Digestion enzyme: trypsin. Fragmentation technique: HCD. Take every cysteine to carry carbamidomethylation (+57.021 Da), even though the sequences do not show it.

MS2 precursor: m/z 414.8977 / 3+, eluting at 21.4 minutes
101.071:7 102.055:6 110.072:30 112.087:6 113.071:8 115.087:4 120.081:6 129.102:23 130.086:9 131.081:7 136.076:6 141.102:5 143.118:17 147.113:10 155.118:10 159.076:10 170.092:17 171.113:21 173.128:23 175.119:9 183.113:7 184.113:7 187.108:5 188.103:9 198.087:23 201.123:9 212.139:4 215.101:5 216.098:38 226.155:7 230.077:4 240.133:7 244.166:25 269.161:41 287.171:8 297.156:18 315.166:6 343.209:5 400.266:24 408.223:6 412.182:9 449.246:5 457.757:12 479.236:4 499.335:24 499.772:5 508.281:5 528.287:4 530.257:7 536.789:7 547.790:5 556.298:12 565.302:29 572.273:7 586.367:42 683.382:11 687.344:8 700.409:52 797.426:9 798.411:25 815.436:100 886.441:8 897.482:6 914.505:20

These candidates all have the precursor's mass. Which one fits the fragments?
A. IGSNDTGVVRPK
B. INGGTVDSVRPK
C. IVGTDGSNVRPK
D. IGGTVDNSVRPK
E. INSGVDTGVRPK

The answer is D.

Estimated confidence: 99%
Assigned peaks: {"y1": 147.113, "y2": 244.166, "y3": 400.266, "y4": 499.335, "y5": 586.367, "y6": 700.409, "y7": 815.436, "y7(2+)": 408.223, "y8": 914.505, "y8(2+)": 457.757, "y9(2+)": 508.281, "y10(2+)": 536.789, "y11(2+)": 565.302, "b2": 171.113, "y1-H2O": 129.102, "y1-NH3": 130.086, "y2-H2O": 226.155, "y6-NH3": 683.382, "y7-H2O": 797.426, "y7-NH3": 798.411, "y8-NH3": 897.482, "y8-NH3(2+)": 449.246, "y9-NH3(2+)": 499.772, "y11-H2O(2+)": 556.298, "a2": 143.118, "internal GT-CO": 131.081, "internal GT": 159.076, "internal TV-CO": 173.128, "internal TV-H2O": 183.113, "internal SV": 187.108, "internal GGT-H2O": 198.087, "internal TV": 201.123, "internal VD": 215.101, "internal GGT": 216.098, "internal DN": 230.077, "internal GGTV": 315.166, "internal SVR": 343.209, "immonium R-NH3": 112.087}